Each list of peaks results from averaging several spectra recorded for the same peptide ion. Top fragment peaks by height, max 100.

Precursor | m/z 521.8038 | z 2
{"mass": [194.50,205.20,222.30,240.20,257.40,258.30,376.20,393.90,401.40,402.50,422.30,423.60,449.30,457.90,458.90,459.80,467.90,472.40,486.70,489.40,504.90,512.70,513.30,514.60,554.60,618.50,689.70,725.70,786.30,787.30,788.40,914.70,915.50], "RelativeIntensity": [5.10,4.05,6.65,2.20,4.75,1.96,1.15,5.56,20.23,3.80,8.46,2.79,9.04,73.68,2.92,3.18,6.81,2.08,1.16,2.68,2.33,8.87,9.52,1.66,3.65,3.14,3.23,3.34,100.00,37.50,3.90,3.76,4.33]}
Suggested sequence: KKPAEINSR
Estimated confidence: 0.99
Modifications: none; Elemental formula: C44H79N15O14; Calculated mass: 1041.5931 Da; Bond coverage: 5 of 8; Protein's organism: Escherichia coli
Marked peaks: {"y7": 786.30, "y8²⁺": 457.90, "y7+i": 787.30, "precursor-H2O²⁺": 512.70, "y7²⁺": 393.90, "b2": 257.40, "y8": 914.70, "b5": 554.60, "y6": 689.70, "y5": 618.50, "y4": 489.40, "b2-NH3": 240.20, "y4-NH3": 472.40}

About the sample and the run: Species: Escherichia coli. For these spectra the fragmentation method was CID. Low-resolution MS/MS; allow 0.5 m/z on fragment masses.